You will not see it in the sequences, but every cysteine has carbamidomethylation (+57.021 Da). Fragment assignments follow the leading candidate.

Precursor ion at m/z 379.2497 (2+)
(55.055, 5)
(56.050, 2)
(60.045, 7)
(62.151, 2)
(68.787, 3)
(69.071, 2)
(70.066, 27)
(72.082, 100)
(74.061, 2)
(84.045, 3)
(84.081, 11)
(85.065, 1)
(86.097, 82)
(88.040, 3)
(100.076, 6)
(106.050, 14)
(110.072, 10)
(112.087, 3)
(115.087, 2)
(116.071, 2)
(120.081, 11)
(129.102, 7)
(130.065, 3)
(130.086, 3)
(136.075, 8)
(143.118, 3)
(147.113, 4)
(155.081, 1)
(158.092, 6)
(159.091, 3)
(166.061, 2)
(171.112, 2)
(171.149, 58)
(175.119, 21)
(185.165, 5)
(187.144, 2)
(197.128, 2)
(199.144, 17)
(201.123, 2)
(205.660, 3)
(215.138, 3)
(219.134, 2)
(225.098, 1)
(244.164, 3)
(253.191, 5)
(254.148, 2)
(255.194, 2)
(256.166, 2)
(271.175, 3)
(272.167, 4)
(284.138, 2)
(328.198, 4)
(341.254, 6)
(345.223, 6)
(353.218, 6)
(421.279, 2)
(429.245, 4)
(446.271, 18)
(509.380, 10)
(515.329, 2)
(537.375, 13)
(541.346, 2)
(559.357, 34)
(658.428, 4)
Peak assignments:
72.082 imm(V)
86.097 imm(L/I)
171.149 a2
559.357 y5
175.119 y1
446.271 y4
199.144 b2
345.223 y3
158.092 y1-NH3
328.198 y3-NH3
658.428 y6
429.245 y4-NH3
112.087 imm(R-NH3)
271.175 y2-NH3
143.118 int(GL-CO)
215.138 int(IT)
541.346 y5-H2O
171.112 int(GL)
187.144 int(IT-CO)
74.061 imm(T)
197.128 int(IT-H2O)
Peptide call: VVITGLR
Probability: 99%
Error: -1.2 ppm
Share of listed intensity explained: 64%
Taxon: Homo sapiens
Neutral mass: 756.485 Da
Peptide ends: one end was not made by the enzyme
Residues the ladder does not order: G5-L6

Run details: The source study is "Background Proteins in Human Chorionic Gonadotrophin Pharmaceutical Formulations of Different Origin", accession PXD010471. Species: Homo sapiens. The proteins were cleaved with trypsin. Acquired on Q Exactive with HCD.